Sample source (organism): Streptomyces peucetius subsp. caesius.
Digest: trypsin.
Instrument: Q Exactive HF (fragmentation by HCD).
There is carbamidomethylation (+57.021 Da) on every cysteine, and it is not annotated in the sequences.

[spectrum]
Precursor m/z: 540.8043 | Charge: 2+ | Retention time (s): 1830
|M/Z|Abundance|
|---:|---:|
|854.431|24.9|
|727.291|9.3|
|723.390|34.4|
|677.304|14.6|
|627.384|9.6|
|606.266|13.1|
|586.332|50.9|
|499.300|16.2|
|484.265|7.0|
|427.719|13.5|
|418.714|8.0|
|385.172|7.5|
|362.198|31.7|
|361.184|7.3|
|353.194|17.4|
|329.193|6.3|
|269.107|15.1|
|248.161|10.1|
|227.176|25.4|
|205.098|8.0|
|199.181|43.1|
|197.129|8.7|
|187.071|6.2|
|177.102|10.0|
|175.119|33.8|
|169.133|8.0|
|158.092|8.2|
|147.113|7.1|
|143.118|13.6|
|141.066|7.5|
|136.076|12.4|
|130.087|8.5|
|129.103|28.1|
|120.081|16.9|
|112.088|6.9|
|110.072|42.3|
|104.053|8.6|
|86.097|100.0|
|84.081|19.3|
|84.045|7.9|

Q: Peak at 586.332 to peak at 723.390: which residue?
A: It works out to 137.058, which fits histidine (H) (residue mass 137.059).

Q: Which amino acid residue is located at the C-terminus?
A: Arginine, symbol R.

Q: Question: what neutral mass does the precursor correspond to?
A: 1079.594 Da, from (m/z − 1.00728) × 2.

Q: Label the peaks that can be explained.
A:
y1 +R 175.12
y3 +GP 329.19
y5 +GI 499.30
y6 +S 586.33
y7 +H 723.39
y7 2+ 362.20
y8 +M 854.43
y8 2+ 427.72
y9 2+ +L 484.27
b2 +LL 227.18
y1-NH3 158.09
y7-H2O 2+ 353.19
y8-H2O 2+ 418.71
a2 199.18
internal MH 269.11
imm. L/I 86.10
imm. M 104.05
imm. H 110.07
imm. R-NH3 112.09

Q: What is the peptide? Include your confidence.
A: LLMHSGIGPR, 0.99

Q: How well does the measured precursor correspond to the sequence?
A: The calculated value is m/z 540.8028, and the resulting error is +2.8 ppm.

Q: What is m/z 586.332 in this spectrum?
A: m/z 586.332 represents y6, namely the last 6 residues (SGIGPR), charge 1+.

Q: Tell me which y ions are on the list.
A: y1, y3, y5, y6, y7, y8 and y9.

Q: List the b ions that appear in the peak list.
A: b2.